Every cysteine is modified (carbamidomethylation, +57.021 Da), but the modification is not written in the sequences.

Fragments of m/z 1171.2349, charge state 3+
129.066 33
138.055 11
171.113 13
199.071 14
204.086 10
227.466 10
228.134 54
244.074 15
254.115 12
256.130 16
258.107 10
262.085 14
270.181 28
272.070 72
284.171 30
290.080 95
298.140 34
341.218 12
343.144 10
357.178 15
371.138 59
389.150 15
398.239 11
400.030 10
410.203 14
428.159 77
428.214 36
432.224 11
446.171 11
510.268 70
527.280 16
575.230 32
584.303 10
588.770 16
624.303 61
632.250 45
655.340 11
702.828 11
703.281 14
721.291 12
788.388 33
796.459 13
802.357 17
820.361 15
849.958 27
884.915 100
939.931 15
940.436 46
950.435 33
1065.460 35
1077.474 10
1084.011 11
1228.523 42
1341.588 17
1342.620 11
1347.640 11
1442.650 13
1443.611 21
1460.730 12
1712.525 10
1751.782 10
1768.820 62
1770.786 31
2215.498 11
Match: ECVGFGAVQEVAVGLVQPASATLYDYYNPEHK
Est. probability: 90%
Other candidates: nothing close
Chemical formula: C158H235N39O50S
Monoisotopic mass: 3510.6766 Da
Precursor error: +1.8 ppm
Protein: C4a anaphylatoxin (A0ABI7YU38)
Residues whose order the peaks leave open: E1-C2, F5-A7, Q9-E10, V11-Q17, P18-A21, P29-E30, H31-K32
Ion assignments:
m/z 129.07: internal-GA
m/z 171.11: internal-AV
m/z 228.13: internal-VQ
m/z 256.13: internal-PAS
m/z 258.11: internal-QE
m/z 262.09: a2
m/z 270.18: internal-VAV
m/z 272.07: b2-H2O
m/z 284.17: y2
m/z 290.08: b2
m/z 341.22: internal-LVQ
m/z 357.18: internal-VQE
m/z 371.14: b3-H2O
m/z 389.15: b3
m/z 398.24: internal-GLVQ
m/z 428.16: b4-H2O
m/z 428.21: internal-AVQE
m/z 446.17: b4
m/z 510.27: y4
m/z 575.23: b5-H2O
m/z 624.30: y5
m/z 632.25: b6-H2O
m/z 703.28: b7-H2O
m/z 721.29: b7
m/z 802.36: b8-H2O
m/z 820.36: b8
m/z 884.92: y15++
m/z 939.93: y16-H2O++
m/z 940.44: y16-NH3++
m/z 950.44: y7
m/z 1065.46: y8
m/z 1077.47: b10
m/z 1228.52: y9
m/z 1341.59: y10
m/z 1442.65: y11
m/z 1751.78: y15-NH3
m/z 1768.82: y15

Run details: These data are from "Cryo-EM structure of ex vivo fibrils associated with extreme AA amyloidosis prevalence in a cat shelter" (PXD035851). Sample from Felis catus. Conditions of this sample: strain: domestic short hair; material: kidney; health: AA amyloidosis with renal failure; setting: animal shelter. Cleavage enzyme: trypsin. The spectra come from Q Exactive, and fragmentation was by HCD.